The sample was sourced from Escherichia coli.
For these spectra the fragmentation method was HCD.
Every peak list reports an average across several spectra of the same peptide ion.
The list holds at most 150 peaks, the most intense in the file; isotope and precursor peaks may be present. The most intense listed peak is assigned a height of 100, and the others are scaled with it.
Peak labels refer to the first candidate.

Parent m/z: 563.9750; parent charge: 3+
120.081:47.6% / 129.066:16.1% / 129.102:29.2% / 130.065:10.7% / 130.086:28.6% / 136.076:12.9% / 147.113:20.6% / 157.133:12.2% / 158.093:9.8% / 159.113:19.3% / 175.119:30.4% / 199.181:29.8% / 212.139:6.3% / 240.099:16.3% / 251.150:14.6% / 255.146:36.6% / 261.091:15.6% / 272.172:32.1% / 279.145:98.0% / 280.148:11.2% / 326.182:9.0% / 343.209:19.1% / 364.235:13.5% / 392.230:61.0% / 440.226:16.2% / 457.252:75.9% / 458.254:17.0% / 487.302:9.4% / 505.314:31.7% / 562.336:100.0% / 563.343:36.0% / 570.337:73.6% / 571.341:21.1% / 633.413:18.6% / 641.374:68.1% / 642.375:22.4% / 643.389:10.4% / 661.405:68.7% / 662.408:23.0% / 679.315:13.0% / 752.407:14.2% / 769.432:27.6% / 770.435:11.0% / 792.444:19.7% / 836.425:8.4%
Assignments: 158.093 is y1-NH3; 175.119 is y1; 251.150 is a2; 255.146 is y2-NH3; 261.091 is int. ME; 272.172 is y2; 279.145 is b2; 280.148 is b2 isotope; 326.182 is y3-NH3; 343.209 is y3; 364.235 is a3; 392.230 is b3; 440.226 is y4-NH3; 457.252 is y4; 458.254 is y4 isotope; 487.302 is b4-H2O; 505.314 is b4; 562.336 is b5; 563.343 is b5 isotope; 570.337 is y5; 571.341 is y5 isotope; 633.413 is a6; 641.374 is y6; 642.375 is y6 isotope; 643.389 is b6-H2O; 661.405 is b6; 662.408 is b6 isotope; 752.407 is y7-NH3; 769.432 is y7; 770.435 is y7 isotope; 792.444 is b7
Interpretation: (+27.99)-LHILGVMEQAINAPR (confidence 0.99)
Modifications: formylation on the N-terminus | Molecular formula: C74H124N22O21S | Calculated mass: 1688.9032 Da | Cleavages seen: 13 of 14 | Source protein: Polyribonucleotide nucleotidyltransferase (pnp, P05055) | Location: 531-545 | Species: Escherichia coli | Stretches of unproven order: L1-H2